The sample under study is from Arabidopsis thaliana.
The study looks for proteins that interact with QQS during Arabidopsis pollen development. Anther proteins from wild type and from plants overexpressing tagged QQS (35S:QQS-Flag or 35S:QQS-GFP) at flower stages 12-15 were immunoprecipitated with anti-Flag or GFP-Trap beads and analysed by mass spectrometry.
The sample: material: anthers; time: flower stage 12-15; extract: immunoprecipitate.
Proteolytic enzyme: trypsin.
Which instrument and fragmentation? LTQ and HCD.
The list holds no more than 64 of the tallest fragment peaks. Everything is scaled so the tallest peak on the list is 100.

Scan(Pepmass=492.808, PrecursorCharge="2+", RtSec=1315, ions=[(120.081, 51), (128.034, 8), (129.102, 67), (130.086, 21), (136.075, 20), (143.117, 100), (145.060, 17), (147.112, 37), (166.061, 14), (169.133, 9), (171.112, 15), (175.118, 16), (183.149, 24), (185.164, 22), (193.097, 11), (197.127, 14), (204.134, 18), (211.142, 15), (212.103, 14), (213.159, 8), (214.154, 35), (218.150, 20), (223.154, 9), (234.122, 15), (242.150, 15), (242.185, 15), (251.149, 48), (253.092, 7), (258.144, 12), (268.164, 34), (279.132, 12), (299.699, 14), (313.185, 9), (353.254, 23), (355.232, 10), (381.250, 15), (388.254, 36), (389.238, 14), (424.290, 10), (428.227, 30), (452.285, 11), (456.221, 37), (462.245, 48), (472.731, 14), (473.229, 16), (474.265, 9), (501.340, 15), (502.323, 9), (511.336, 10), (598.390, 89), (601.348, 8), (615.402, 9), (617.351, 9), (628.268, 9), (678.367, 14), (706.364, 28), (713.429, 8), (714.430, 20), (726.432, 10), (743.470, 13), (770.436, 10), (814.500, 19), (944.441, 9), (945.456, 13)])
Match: (cam)-LAQLLIEK, 90%
PTMs: carbamidomethylation on the N-terminus | Molecular formula: C45H81N11O13 | Calculated mass: 983.6015 Da | Stretches of unproven order: I6-E7
Explained peaks:
143.117	a1
129.102	y1-H2O
147.112	y1
214.154	a2
130.086	y1-NH3
814.500	y7
242.150	b2
171.112	b1
299.699	y5-NH3 2+
389.238	y3
743.470	y6
258.144	y2-H2O
355.232	int QLL
726.432	y6-NH3
502.323	y4
615.402	y5
313.185	int AQL